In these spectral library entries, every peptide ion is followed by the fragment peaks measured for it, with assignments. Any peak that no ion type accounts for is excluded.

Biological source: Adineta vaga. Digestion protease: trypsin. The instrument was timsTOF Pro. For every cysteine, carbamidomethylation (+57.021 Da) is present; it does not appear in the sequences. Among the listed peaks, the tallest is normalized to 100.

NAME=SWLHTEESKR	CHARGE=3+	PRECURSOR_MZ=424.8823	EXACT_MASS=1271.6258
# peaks
246.1230:7 a2
251.1398:3 y4-H2O^2+
304.1534:3 b5-H2O^2+
372.2375:3 y3-H2O
373.2175:4 y3-NH3
390.2461:14 y3
395.8757:2 y9^3+
434.7195:31 y7-H2O^2+
491.2587:11 y8-H2O^2+
500.2677:27 y8^2+
519.2882:24 y4
648.3330:30 y5
749.3795:100 y6
868.4388:4 y7-H2O
886.4406:67 y7
981.5137:23 y8-H2O
999.5266:2 y8
Match confidence: 0.99

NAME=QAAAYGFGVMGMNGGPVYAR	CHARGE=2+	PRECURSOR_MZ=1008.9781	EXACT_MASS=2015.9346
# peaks
235.1098:3 internal-AY
253.1305:3 b3-H2O
254.1137:10 b3-NH3
271.1406:28 b3
304.1673:3 internal-FGV
324.1650:8 b4-H2O
325.1510:7 b4-NH3
342.1808:33 b4
363.1669:6 internal-AAYG
377.1842:6 internal-AAAY
409.2248:6 y3
477.2475:8 a5
487.2277:4 b5-H2O
488.2153:13 b5-NH3
502.7376:5 y10-NH3^2+
505.2423:17 b5
545.2347:35 b6-NH3
562.2679:11 b6
605.3445:15 y5
681.3370:6 a7
691.3115:27 b7-H2O
702.3594:3 y7-NH3
709.3275:14 b7
719.3853:26 y7
756.8613:5 y15^2+
766.3550:8 b8
833.4293:46 y8
838.3951:6 y16^2+
865.4253:11 b9
909.4316:4 y18^2+
964.4679:28 y9
979.4368:6 b10-NH3
996.4668:8 b10
1021.4848:56 y10
1135.4983:6 y11-NH3
1152.5336:56 y11
1251.5911:5 y12
1308.6185:16 y13
1455.6826:18 y14
1512.6910:14 y15
1746.8142:8 y17
2016.9493:100 precursor
Match confidence: 0.99